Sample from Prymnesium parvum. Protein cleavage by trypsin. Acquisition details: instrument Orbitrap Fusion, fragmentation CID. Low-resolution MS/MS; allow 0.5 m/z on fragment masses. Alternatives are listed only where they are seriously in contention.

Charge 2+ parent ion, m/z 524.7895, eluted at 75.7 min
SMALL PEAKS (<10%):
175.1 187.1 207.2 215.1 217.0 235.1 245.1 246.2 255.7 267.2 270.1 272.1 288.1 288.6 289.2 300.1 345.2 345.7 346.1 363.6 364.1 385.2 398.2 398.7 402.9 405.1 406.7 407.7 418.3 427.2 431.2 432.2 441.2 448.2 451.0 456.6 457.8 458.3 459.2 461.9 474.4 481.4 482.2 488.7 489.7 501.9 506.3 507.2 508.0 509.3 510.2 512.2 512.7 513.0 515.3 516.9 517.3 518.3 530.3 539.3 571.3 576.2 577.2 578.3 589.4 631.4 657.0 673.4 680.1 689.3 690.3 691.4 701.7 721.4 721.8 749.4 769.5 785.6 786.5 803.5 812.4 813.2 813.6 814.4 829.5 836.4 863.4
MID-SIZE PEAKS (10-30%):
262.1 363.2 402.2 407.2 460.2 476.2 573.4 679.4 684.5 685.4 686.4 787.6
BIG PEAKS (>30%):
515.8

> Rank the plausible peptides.
1) FNTLIDVAR, firm, 99%

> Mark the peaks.
175.1 → y1
245.1 → b2-NH3
262.1 → b2
363.2 → b3
458.3 → b4-H2O
459.2 → b4-H2O isotope
460.2 → y4
476.2 → b4
515.8 → precursor-H2O²⁺
571.3 → b5-H2O
573.4 → y5
589.4 → b5
769.5 → y7-H2O
787.6 → y7

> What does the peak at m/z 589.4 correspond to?
Assignment for m/z 589.4: b5, i.e. the first 5 residues (FNTLI), charge 1+.

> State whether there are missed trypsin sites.
Missed sites: 0.

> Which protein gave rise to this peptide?
SCP2 domain-containing protein (AB1Y20_011693, A0AB34IJV2), residues 103 to 111.

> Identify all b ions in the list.
b2, b3, b4 and b5.